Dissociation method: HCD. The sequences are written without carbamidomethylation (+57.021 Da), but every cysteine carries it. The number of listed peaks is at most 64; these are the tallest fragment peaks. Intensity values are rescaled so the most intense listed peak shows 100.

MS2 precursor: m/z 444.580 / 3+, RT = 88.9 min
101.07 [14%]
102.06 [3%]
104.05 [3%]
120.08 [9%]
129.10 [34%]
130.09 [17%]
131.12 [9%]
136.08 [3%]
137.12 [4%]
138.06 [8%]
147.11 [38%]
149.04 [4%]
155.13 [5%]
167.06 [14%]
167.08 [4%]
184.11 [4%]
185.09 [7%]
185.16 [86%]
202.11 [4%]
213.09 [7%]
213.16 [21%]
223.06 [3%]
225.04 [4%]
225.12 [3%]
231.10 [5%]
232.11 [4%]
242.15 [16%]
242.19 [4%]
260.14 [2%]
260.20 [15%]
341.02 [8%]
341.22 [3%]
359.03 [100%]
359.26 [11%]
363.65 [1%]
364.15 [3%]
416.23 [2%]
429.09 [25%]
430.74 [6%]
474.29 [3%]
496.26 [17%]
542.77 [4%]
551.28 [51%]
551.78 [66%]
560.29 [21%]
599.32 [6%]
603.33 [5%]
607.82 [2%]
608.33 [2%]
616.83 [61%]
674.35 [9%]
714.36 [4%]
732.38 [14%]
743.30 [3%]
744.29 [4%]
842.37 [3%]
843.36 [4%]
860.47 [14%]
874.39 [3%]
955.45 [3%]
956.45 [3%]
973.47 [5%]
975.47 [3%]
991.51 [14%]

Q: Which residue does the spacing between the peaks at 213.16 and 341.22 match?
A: The gap equals 128.06 and corresponds to glutamine (Q), which has a residue mass of 128.06.

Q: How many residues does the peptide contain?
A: A total of 11 residues.

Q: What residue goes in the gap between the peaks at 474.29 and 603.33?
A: The residue matching the gap of 129.04 is glutamate (E), residue mass 129.04.

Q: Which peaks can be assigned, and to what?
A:
147.11	y1
260.20	y2
359.26	y3
474.29	y4
603.33	y5
732.38	y6
860.47	y7
430.74	y7^2
991.51	y8
496.26	y8^2
560.29	y9^2
616.83	y10^2
213.16	b2
341.22	b3
973.47	b8
129.10	y1-18
130.09	y1-17
242.19	y2-18
714.36	y6-18
551.28	y9-18^2
551.78	y9-17^2
607.82	y10-18^2
955.45	b8-18
185.16	a2
242.15	internal LQ
260.14	internal MK
101.07	imm. Q
102.06	imm. E
104.05	imm. M
608.33	y10-18^2 13C
956.45	b8-18 13C

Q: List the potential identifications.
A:
1. VLQMKEEDVLK 99%

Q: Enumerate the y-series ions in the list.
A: y1, y2, y3, y4, y5, y6, y7, y8, y9 and y10.

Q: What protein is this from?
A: Small ribosomal subunit protein uS2B (RPSA2, A0A8I5KQE6), residues 7 to 17 (other genes whose proteins hold it: 1).